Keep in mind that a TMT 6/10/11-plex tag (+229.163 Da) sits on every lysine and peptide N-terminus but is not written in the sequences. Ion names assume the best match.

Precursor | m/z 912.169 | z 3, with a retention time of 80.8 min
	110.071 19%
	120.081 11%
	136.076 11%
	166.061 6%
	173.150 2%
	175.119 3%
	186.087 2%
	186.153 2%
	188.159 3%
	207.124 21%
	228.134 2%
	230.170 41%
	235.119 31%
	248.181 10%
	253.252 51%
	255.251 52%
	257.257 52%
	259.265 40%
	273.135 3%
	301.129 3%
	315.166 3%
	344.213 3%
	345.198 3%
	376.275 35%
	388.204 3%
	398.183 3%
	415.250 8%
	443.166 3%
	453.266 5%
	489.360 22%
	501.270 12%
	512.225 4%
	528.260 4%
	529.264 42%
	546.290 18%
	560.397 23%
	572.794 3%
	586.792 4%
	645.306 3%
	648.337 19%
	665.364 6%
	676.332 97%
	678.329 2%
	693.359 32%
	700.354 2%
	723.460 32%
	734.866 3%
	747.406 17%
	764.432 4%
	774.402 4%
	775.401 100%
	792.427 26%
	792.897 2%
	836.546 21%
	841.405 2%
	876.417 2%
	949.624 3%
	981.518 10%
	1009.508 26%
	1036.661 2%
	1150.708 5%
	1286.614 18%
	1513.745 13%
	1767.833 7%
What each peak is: none
Rank 1: unidentified

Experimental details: Derived from Lathyrus oleraceus subsp. oleraceus. Conditions of this sample: material: seed protein isolate. Proteins were cut into peptides with trypsin. The instrument was Q Exactive.